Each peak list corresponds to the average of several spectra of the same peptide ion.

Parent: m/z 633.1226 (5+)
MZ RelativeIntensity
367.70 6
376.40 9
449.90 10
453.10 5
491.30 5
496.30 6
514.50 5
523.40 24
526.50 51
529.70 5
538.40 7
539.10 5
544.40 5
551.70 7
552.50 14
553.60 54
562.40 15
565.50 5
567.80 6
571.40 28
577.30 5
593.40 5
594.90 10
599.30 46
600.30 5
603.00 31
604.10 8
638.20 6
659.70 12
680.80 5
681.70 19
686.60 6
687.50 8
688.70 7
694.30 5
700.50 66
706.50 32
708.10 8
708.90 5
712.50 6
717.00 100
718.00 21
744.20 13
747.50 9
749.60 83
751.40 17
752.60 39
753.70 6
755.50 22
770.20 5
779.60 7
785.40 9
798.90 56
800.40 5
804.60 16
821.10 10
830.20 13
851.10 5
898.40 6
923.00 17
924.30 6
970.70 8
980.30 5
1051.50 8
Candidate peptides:
1. LGKPEILFM(+15.99)GPDENTADLVNWATIHAHR 99%
PTMs: oxidation on M9 | Matched intensity: 41% | Cleavages seen: 10 of 27 | Protein's organism: Schizosaccharomyces pombe
Ion assignments:
376.40: b7^2
449.90: b8^2
523.40: b9^2
553.60: y9^2
603.00: y10^2
659.70: y11^2
687.50: y18^3
706.50: y19^3
717.00: y12^2
751.40: b7
752.60: y13^2
755.50: y20^3
779.60: b14^2
804.60: y21^3
821.10: b15-H2O^2
830.20: b15^2
898.40: b8
923.00: b17^2 or y24^3
970.70: b18-H2O^2

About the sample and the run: Sampled organism(s): Schizosaccharomyces pombe. Fragmentation mode: CID. Expect fragment mass errors of up to 0.5 m/z.